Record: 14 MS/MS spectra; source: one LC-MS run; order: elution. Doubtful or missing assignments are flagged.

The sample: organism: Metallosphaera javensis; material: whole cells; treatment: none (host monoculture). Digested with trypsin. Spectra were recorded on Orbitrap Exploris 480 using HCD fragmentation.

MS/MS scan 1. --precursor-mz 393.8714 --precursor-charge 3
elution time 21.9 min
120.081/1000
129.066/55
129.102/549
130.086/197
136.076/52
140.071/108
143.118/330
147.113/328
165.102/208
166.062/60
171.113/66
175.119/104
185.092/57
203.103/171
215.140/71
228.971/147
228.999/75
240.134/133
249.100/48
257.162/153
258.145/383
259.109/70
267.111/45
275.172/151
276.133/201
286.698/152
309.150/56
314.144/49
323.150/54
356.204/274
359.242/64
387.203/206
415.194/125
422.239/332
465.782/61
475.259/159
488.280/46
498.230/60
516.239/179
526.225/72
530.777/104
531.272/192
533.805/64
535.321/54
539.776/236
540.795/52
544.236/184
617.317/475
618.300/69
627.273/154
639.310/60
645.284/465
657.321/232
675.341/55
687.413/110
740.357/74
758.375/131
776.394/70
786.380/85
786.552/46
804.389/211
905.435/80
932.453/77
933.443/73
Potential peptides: unknown

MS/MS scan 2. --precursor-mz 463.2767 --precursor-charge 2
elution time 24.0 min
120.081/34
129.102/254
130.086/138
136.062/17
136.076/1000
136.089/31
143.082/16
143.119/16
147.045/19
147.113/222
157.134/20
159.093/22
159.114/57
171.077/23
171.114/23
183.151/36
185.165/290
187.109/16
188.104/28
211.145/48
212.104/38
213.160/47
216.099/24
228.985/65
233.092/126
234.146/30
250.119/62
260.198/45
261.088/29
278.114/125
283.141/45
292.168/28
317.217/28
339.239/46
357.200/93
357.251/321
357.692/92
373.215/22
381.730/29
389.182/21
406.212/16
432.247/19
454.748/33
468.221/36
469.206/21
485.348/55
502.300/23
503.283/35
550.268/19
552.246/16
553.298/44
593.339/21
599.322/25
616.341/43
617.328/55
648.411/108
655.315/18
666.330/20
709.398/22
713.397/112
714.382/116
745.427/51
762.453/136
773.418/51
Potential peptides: {"VIPNANAVK": "80%", "other": "20%"}
Fragment ions:
ion	m/z
y1-H2O	129.102
y1-NH3	130.086
y1	147.113
a2	185.165
b2	213.160
int(PNA)	283.141
y3	317.217
y7++	357.200
int(PNANA)	468.221
y5	502.300
y6-NH3	599.322
y6	616.341
y7	713.397

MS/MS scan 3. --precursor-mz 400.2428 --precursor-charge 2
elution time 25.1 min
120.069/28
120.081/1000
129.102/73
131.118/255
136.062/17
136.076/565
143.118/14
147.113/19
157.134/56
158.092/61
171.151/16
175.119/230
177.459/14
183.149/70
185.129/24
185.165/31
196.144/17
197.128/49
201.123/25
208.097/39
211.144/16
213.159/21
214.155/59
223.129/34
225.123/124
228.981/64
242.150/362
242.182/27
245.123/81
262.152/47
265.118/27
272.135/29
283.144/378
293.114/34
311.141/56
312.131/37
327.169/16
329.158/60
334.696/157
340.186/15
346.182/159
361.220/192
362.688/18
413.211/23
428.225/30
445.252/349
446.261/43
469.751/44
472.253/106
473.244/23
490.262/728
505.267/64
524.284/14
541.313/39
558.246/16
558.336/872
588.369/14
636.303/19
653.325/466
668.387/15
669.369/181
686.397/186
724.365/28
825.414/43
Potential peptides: {"IQIVGNR": "90%"}
Fragment ions:
ion	m/z
y1-NH3	158.092
y1	175.119
a2	214.155
y4++	223.129
b2-NH3	225.123
b2	242.150
y2-NH3	272.135
y3-NH3	329.158
y3	346.182
y4-NH3	428.225
y4	445.252
y5-NH3	541.313
y5	558.336
y6-NH3	669.369
y6	686.397

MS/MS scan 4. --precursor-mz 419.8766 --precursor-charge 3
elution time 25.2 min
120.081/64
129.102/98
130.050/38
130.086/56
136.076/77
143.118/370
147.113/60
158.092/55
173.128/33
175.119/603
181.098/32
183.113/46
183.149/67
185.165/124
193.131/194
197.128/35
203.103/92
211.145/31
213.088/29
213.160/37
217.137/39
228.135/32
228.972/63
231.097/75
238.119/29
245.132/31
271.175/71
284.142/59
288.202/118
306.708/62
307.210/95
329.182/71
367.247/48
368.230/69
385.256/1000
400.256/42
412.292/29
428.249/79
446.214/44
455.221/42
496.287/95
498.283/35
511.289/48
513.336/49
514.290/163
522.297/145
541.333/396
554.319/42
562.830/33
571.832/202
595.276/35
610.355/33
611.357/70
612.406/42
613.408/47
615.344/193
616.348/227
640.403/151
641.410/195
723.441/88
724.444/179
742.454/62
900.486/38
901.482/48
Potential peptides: {"DRWHLNSAMK": "25%", "other": "75%"}
Fragment ions:
ion	m/z
y1-H2O	129.102
y1-NH3	130.086
y1	147.113
b7-H2O++	446.214
b7++	455.221
b4	595.276

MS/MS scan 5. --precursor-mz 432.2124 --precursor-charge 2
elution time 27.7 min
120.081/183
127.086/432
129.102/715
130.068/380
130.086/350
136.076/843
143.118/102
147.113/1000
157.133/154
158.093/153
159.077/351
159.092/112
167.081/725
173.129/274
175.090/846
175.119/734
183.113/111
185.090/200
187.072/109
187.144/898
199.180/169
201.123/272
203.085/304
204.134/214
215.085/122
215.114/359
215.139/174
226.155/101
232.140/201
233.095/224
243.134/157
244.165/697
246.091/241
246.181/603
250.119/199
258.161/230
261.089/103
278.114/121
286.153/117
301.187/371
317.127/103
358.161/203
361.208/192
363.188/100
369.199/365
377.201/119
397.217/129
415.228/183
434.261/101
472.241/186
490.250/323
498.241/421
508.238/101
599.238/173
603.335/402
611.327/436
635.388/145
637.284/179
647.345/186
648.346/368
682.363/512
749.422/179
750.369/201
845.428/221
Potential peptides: {"EMLEDVK": "85%", "other": "15%"}
Fragment ions:
ion	m/z
y1-H2O	129.102
y1-NH3	130.086
y1	147.113
a2	233.095
y2	246.181
b2	261.089
y3	361.208
y4-H2O	472.241
y4	490.250
y5	603.335
Apparently also in the isolation window: MAMNYAIEHGR/3 at m/z 431.53, with y1 175.119, b2 203.085, y2 232.140, y3 369.199, y4 498.241, y5 611.327, y6 682.363, y7 845.428

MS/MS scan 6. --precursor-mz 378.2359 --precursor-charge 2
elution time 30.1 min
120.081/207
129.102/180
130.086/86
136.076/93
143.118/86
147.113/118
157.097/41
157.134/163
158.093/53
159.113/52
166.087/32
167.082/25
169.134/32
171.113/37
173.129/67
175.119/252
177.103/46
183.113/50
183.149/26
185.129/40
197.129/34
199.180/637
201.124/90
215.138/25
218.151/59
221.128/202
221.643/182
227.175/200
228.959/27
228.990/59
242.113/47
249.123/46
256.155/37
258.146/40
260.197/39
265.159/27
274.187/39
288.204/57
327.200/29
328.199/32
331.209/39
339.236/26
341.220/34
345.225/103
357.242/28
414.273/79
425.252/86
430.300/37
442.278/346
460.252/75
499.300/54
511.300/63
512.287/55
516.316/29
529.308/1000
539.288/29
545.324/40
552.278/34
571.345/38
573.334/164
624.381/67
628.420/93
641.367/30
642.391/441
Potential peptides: {"LLDPVAK": "85%", "other": "15%"}
Fragment ions:
ion	m/z
y1-H2O	129.102
y1-NH3	130.086
int(VA-CO)	143.118
y1	147.113
int(PV-CO)	169.134
int(VA)	171.113
int(PV)	197.129
a2	199.180
y2-NH3	201.124
y2	218.151
b2	227.175
y4	414.273
y5	529.308
y6-H2O	624.381
y6	642.391

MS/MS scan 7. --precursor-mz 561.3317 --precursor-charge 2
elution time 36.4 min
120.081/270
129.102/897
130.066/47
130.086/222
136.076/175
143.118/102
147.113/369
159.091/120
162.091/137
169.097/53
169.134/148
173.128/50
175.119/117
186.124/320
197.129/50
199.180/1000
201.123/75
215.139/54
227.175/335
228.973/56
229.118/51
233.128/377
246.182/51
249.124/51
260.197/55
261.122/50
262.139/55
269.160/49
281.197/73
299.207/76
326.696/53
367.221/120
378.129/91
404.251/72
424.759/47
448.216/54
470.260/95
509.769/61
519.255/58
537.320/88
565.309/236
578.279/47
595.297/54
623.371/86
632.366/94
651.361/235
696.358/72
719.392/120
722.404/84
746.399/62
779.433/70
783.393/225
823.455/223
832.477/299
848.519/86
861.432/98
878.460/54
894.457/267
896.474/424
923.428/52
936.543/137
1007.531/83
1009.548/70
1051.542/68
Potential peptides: {"GKITFDTLVK": "90%"}
Fragment ions:
ion	m/z
imm. F	120.081
y1-H2O	129.102
y1-NH3	130.086
y1	147.113
b2-NH3	169.097
b2	186.124
y2	246.182
b3-H2O	281.197
b3	299.207
y6	722.404
y7	823.455
y8	936.543

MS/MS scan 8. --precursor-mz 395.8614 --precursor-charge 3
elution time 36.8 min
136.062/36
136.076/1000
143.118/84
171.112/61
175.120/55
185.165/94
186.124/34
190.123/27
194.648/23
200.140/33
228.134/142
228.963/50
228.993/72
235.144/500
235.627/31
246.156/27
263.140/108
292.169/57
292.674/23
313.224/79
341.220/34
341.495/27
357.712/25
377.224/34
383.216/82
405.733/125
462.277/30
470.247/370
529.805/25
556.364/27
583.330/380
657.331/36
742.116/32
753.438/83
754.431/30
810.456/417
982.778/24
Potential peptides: not identified
Part of the spectrum fits: YVIGGILSHAR/3 at m/z 395.90, with y1 175.120, y2 246.156, b2 263.140, y3 383.216, y4 470.247, y5 583.330, y7 753.438, y8 810.456

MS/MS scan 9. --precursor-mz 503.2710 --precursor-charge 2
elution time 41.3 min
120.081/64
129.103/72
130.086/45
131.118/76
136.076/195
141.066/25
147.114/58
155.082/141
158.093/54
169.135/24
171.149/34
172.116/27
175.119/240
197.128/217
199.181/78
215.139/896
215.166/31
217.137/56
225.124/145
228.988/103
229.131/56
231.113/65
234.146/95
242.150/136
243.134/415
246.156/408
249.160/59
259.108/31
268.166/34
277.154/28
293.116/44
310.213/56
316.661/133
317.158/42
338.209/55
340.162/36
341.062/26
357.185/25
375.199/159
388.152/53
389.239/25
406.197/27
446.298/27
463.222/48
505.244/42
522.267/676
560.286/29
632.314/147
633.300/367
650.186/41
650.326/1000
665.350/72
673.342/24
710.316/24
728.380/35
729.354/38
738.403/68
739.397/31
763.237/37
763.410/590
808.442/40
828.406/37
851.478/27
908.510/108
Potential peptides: {"ELIQFEAR": "98%"}
Fragment ions:
ion	m/z
imm. F	120.081
y1-NH3	158.093
y1	175.119
a2	215.139
b2-H2O	225.124
y2-NH3	229.131
int(IQ)	242.150
b2	243.134
y2	246.156
y5-H2O++	316.661
b3-H2O	338.209
y3-H2O	357.185
y3	375.199
y4-NH3	505.244
y4	522.267
y5-H2O	632.314
y5-NH3	633.300
y5	650.326
y6	763.410

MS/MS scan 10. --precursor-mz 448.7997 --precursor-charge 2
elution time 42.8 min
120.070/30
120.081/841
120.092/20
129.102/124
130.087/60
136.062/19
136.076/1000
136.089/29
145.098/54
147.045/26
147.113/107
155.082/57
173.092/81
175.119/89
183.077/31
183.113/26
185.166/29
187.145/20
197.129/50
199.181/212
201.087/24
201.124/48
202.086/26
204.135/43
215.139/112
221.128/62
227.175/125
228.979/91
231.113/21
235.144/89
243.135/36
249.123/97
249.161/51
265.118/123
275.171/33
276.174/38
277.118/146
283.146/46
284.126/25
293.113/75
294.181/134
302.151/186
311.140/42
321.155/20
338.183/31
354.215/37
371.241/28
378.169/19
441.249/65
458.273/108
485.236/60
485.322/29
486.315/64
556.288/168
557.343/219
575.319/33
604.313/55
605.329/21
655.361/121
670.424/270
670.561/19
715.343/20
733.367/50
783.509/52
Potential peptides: {"ILIVSPVR": "95%"}
Fragment ions:
ion	m/z
y1	175.119
a2	199.181
y4-NH3++	221.128
b2	227.175
y3-NH3	354.215
y3	371.241
y4-NH3	441.249
y4	458.273
y5	557.343
y6	670.424
y7	783.509

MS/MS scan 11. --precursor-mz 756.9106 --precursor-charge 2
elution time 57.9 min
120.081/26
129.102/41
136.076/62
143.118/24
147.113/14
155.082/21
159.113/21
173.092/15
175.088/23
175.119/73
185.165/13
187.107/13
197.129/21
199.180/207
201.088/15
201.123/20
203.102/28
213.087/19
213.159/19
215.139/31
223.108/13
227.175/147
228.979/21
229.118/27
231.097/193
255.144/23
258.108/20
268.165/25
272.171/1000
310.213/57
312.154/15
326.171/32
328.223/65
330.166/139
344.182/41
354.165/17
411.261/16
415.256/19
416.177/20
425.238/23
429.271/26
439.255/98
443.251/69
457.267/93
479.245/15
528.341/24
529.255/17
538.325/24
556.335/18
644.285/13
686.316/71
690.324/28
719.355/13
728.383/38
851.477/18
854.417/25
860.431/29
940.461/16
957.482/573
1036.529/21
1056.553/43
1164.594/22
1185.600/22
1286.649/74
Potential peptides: unidentified

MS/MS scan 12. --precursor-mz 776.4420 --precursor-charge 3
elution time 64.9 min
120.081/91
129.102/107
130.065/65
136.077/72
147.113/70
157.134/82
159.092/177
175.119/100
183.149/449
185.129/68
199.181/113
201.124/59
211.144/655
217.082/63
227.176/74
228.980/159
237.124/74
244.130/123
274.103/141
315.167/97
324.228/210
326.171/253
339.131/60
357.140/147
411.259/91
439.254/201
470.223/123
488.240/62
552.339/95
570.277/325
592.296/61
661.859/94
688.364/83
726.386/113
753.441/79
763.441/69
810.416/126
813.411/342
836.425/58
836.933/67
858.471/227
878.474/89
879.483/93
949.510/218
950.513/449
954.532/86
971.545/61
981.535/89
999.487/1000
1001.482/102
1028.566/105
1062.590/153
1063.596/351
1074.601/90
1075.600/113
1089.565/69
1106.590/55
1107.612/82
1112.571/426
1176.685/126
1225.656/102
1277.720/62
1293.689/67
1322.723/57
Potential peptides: {"LISQKPVIFSWGLGLTQTGGPK": "80%", "other": "20%"}
Fragment ions:
ion	m/z
imm. F	120.081
y1-H2O	129.102
y1	147.113
imm. W	159.092
a2	199.181
b2	227.176
y7	688.364
y9	858.471
y17++	879.483
y10-NH3	954.532
y10	971.545
y11	1028.566
y21++	1107.612

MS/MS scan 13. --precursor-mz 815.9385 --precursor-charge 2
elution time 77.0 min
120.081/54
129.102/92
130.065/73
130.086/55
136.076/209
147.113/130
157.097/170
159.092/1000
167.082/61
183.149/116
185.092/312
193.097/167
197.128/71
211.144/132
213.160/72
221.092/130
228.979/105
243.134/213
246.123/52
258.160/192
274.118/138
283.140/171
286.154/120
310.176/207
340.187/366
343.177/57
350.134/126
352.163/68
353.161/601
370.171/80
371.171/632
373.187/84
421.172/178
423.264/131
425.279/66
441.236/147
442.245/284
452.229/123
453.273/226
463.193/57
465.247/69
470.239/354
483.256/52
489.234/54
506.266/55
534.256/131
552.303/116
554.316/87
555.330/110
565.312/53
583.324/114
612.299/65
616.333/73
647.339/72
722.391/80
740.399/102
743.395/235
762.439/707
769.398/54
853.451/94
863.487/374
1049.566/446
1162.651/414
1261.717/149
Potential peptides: {"GYEAILLQPGQSIEL": "80%", "other": "20%"}
Fragment ions:
ion	m/z
imm. Y	136.076
a2	193.097
b2	221.092
y2-H2O	243.134
b3	350.134
b4	421.172
b5	534.256
b6	647.339
y7	743.395

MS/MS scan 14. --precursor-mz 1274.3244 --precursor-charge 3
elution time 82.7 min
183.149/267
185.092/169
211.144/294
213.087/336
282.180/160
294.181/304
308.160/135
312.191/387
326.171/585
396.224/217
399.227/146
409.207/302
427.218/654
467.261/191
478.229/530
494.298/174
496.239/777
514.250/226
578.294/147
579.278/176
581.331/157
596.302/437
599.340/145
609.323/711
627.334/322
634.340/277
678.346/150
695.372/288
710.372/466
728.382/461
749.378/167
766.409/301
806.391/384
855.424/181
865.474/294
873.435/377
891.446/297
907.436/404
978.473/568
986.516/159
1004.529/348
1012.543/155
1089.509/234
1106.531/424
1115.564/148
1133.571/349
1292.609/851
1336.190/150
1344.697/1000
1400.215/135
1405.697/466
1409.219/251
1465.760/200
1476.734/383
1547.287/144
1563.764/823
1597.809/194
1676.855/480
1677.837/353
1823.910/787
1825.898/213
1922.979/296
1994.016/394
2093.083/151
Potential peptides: unknown